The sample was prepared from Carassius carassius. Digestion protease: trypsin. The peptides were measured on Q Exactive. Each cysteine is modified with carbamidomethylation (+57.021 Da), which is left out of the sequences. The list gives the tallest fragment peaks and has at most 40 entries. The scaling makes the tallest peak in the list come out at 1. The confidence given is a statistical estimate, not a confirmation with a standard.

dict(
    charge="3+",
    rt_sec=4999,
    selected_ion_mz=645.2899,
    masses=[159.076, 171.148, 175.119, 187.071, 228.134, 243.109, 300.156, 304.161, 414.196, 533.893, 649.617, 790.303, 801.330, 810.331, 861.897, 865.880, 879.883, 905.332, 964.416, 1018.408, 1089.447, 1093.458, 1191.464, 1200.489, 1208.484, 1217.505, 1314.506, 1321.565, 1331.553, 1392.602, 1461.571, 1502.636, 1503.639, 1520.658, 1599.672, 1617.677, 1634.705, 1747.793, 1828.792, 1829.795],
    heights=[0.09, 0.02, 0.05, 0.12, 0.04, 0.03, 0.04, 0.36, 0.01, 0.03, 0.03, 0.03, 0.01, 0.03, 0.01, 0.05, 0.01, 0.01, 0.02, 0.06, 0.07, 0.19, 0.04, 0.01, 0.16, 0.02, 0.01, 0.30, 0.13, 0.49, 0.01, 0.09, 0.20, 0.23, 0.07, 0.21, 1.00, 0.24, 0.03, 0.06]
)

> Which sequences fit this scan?
  DALNQALDEEMERDER - 99%

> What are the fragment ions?
159.08 a2, 175.12 y1, 187.07 b2, 228.13 LN internal, 243.11 NQ internal, 300.16 b3, 304.16 y2, 414.20 b4, 865.88 y14-NH3++, 964.42 y7, 1093.46 y8, 1191.46 y9-NH3, 1208.48 y9, 1321.57 y10, 1392.60 y11, 1503.64 y12-NH3, 1520.66 y12, 1617.68 y13-NH3, 1634.71 y13, 1747.79 y14

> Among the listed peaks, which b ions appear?
b2, b3 and b4.